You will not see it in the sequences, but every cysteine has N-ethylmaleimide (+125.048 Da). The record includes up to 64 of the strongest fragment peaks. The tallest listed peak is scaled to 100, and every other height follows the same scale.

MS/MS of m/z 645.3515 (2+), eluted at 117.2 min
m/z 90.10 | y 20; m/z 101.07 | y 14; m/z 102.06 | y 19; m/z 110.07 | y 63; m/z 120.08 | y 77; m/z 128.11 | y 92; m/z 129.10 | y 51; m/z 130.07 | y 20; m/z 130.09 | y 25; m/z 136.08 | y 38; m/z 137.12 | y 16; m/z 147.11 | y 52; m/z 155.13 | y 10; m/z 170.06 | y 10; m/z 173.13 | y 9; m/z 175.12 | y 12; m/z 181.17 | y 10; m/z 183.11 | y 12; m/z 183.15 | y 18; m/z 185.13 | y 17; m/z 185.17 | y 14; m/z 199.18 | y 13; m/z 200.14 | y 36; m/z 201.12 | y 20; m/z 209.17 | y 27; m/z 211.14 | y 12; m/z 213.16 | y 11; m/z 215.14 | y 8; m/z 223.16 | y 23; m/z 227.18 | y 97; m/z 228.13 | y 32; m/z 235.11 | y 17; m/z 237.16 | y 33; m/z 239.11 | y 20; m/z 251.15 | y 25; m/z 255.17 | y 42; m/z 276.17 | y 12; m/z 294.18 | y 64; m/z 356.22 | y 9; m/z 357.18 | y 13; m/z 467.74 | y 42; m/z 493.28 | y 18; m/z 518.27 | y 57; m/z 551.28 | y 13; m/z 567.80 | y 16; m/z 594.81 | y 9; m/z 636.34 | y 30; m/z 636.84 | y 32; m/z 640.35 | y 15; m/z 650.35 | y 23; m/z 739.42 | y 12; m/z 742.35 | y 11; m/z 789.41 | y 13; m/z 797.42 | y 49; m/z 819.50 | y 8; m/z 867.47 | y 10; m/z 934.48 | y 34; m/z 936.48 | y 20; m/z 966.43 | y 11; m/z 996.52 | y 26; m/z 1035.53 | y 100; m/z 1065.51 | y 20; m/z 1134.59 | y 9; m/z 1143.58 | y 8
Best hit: (ac)-LVTHFVQEFK
Confidence in the match: moderate, 75%
Interpreted peaks: 101.07 Imm-Q; 102.06 Imm-E; 110.07 Imm-H; 120.08 Imm-F; 128.11 a1; 129.10 y1-H2O; 130.09 y1-NH3; 147.11 y1; 173.13 internal VT-CO; 183.11 internal VT-H2O; 200.14 internal VQ-CO; 201.12 internal VT; 227.18 a2; 228.13 internal VQ; 237.16 b2-H2O; 239.11 internal TH; 255.17 b2; 276.17 y2-H2O; 294.18 y2; 356.22 b3; 357.18 internal VQE; 467.74 y7(2+); 493.28 b4; 518.27 y8(2+); 551.28 y4; 567.80 y9(2+); 636.34 precursor-H2O(2+); 636.84 precursor-H2O(2+)+i; 640.35 b5; 650.35 y5; 739.42 b6; 797.42 y6; 867.47 b7; 934.48 y7; 996.52 b8; 1035.53 y8; 1134.59 y9; 1143.58 b9

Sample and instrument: Derived from Drosophila melanogaster. Sample conditions: strain: S2R+; material: cells; silac mix: Hakai knockdown (heavy) vs lacZ control knockdown (light), forward. The peptides result from digestion with trypsin. Spectra were recorded on Q Exactive Plus using HCD fragmentation.